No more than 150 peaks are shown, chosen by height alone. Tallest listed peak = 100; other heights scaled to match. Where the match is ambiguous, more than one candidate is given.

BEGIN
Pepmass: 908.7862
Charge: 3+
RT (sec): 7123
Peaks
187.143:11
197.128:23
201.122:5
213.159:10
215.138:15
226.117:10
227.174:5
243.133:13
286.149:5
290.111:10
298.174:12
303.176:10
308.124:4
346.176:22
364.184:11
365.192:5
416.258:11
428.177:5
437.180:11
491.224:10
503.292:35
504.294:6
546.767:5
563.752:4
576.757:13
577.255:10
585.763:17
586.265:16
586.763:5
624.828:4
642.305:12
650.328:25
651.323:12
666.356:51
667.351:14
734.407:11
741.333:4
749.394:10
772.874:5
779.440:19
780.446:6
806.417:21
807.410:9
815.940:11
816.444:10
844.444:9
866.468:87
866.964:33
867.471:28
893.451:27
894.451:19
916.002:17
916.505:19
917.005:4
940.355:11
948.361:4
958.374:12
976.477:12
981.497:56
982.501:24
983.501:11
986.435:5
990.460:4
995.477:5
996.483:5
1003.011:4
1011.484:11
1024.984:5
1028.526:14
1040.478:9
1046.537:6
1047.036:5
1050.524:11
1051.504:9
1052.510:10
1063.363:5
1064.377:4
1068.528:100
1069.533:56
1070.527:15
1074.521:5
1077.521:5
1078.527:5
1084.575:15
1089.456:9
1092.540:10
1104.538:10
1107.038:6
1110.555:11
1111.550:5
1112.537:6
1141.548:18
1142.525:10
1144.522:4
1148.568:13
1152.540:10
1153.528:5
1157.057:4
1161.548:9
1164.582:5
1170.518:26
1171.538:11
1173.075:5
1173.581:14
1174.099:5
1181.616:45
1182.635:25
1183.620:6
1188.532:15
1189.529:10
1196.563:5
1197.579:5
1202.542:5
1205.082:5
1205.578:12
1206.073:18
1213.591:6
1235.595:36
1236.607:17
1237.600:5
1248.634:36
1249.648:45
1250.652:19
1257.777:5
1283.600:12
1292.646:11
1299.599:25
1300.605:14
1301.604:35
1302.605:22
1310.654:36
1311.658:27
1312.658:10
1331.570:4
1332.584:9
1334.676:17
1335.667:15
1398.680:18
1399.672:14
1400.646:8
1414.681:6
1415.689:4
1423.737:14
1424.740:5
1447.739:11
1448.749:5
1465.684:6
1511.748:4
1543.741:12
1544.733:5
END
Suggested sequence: LVSC(cam)GSHSGTTTLLELSDSLYSLQR - 99%
Elemental formula: C115H190N32O42S | Precursor mass error: -2.5 ppm | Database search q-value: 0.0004 | Species: Mytilus edulis | Measured neutral mass: 2723.337 Da | Order not shown by the fragments: L1-V2, S3-H7, S8-T10, Q24-R25
Marked peaks: 303.18 (y2), 416.26 (y3), 503.29 (y4), 666.36 (y5), 779.44 (y6), 866.47 (y7), 981.50 (y8), 1068.53 (y9), 1181.62 (y10), 1310.65 (y11), 1423.74 (y12), 213.16 (b2), 741.33 (b7), 986.44 (b10), 1188.53 (b12), 1301.60 (b13), 1414.68 (b14), 1543.74 (b15), 286.15 (y2-NH3), 1050.52 (y9-H2O), 1051.50 (y9-NH3), 1164.58 (y10-NH3), 1292.65 (y11-H2O), 1170.52 (b12-H2O), 585.76 (b12-H2O++), 1283.60 (b13-H2O), 642.31 (b13-H2O++), 187.14 (TL-CO internal), 197.13 (TL-H2O internal), 201.12 (LS internal), 215.14 (TL internal), 227.17 (LL internal), 243.13 (LE internal), 346.18 (SLY-H2O internal), 364.18 (SLY internal), 504.29 (y4 13C), 586.27 (b12-H2O++ 13C), 586.76 (b12-H2O++ 13C2), 780.45 (y6 13C), 867.47 (y7 13C), 982.50 (y8 13C), 983.50 (y8 13C2), 1052.51 (y9-NH3 13C), 1069.53 (y9 13C), 1070.53 (y9 13C2), 1189.53 (b12 13C), 1302.61 (b13 13C), 1311.66 (y11 13C), 1312.66 (y11 13C2), 1415.69 (b14 13C), 1424.74 (y12 13C), 1544.73 (b15 13C)

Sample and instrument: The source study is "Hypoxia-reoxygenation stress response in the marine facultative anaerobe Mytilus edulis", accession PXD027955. The analysed material came from Mytilus edulis. Sample conditions: material: digestive gland mitochondria; extract: phosphoprotein enrichment; treatment: hypoxia-reoxygenation (10 min anoxia, 15 min reoxygenation). Enzyme used for proteolysis: trypsin. Mass spectrometer used: Q Exactive.